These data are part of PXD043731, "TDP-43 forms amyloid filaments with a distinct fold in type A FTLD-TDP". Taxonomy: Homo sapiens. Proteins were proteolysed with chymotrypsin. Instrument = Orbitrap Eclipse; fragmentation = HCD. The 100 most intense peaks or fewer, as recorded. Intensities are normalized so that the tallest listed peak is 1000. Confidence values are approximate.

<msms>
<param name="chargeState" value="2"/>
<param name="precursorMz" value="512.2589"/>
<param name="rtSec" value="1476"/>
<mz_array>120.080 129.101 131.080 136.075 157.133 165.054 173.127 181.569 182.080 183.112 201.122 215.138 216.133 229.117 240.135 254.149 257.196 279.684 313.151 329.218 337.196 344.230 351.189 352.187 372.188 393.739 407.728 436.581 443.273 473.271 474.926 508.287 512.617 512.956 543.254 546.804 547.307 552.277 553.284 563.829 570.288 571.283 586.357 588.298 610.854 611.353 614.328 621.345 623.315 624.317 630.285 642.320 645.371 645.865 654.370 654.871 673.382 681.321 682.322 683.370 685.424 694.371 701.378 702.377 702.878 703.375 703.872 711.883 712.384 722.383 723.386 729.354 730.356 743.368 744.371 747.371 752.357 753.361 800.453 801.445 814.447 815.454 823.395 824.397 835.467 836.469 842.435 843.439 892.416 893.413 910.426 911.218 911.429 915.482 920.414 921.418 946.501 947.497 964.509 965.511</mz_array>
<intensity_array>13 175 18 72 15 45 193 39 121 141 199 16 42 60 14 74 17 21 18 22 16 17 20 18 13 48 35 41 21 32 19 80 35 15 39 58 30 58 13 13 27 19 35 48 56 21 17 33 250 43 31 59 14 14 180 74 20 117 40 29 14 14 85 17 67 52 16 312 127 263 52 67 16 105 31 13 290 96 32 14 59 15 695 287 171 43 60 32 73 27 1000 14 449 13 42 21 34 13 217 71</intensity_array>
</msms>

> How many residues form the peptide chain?
The peptide has 9 residues.

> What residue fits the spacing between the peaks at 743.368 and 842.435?
A residue mass of 99.068, that of valine (V), matches the observed gap of 99.067.

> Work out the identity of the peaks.
136.075 imm(Y), 173.127 a2, 182.080 y1, 183.112 b2-H2O, 201.122 b2, 254.149 b3-H2O, 372.188 b7(2+), 552.277 y4, 553.284 y4+i, 681.321 y5, 682.322 y5+i, 743.368 b7, 744.371 b7+i, 752.357 y6, 753.361 y6+i, 823.395 y7, 824.397 y7+i, 842.435 b8, 843.439 b8+i, 892.416 y8-H2O, 893.413 y8-H2O+i, 910.426 y8, 911.429 y8+i

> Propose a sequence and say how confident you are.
{"ISAAERDVY": 0.99}

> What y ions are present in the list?
y1, y4, y5, y6, y7 and y8.